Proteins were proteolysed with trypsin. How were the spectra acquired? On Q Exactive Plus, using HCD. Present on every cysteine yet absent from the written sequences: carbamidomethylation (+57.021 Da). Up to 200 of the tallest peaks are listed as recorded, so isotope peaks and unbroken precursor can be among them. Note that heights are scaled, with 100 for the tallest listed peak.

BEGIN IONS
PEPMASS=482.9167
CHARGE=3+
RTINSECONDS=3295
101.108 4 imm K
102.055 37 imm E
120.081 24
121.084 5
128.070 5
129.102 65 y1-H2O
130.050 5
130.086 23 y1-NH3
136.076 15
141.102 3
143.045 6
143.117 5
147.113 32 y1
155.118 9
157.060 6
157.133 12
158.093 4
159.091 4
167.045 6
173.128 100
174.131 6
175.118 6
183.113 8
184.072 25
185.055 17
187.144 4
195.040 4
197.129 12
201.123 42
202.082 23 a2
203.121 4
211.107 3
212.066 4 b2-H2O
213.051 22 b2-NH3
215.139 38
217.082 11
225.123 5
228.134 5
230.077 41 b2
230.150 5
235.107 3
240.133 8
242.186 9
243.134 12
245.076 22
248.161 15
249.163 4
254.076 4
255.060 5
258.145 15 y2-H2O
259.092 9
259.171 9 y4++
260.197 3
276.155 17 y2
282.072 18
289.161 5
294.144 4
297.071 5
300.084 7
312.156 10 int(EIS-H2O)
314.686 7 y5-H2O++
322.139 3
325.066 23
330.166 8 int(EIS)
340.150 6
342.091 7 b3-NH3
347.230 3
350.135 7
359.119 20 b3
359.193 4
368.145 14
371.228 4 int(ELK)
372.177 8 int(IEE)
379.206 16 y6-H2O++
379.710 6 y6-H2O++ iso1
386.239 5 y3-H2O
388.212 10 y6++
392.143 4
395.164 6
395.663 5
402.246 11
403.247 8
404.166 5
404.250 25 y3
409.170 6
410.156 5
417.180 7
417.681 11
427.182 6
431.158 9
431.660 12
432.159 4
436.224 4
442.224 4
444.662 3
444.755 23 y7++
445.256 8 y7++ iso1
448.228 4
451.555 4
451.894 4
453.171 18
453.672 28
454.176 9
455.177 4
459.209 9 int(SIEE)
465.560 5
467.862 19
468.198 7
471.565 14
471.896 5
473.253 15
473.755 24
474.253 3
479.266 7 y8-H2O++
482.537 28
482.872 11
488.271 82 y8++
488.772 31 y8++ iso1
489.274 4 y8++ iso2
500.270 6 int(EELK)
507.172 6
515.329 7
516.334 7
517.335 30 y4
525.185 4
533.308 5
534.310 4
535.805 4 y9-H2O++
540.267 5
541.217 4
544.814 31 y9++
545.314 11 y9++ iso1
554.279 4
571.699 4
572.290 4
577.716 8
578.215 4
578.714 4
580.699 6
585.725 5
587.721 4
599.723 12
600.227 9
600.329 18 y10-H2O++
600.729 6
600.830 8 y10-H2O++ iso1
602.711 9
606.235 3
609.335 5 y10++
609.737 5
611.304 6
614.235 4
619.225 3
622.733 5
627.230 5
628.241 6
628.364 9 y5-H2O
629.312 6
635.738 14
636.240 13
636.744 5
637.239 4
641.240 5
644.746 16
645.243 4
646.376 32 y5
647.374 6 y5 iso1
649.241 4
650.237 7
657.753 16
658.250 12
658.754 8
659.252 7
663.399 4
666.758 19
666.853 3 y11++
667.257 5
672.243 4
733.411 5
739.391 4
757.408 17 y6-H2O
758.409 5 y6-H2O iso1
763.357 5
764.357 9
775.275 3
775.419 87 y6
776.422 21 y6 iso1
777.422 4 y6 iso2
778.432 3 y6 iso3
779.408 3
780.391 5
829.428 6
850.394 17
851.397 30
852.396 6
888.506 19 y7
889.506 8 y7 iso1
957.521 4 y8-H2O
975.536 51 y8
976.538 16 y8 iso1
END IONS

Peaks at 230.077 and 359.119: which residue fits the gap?
Difference 129.042, in line with glutamate (E) (residue mass 129.043).

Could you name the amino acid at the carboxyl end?
Lysine, K.

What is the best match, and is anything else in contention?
{"NDEISIEELKEK": "confident, 99%"}

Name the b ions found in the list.
b2 and b3.